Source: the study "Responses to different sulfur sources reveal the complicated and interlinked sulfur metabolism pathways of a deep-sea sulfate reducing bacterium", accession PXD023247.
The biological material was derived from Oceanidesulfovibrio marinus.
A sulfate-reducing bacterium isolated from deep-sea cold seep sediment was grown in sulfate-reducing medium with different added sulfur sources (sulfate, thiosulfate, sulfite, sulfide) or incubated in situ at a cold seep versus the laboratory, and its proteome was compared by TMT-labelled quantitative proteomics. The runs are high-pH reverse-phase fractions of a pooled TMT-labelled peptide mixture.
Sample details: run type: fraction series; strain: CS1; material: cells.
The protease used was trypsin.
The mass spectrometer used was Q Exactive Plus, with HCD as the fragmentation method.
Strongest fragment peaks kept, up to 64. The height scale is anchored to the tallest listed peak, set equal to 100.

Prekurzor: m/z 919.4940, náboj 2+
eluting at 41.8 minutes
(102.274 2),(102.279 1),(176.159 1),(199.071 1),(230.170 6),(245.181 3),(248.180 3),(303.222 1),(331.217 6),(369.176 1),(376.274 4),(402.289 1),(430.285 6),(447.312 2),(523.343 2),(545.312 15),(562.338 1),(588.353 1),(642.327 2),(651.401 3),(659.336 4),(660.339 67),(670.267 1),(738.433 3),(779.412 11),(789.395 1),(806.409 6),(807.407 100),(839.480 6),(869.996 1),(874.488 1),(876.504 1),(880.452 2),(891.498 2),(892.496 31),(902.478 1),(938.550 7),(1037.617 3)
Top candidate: EGLSEGDLVVTSGAFK(+229.16)
Confidence in the match: probable
Modifications: a TMT 6/10/11-plex tag on K16
Molecular formula: C78[13C]4H133N18[15N]O28
Calculated mass: 1836.9672 Da
Precursor mass error: +3.4 ppm
Bond coverage: 7 of 15
Order taken from the database: E1-L8, G13-A14
Identified fragments: whole tag 230.170, b4-H2O 369.176, y1 376.274, y2 523.343, y4 651.401, b7-H2O 670.267, y5 738.433, y6 839.480, y7 938.550, y8 1037.617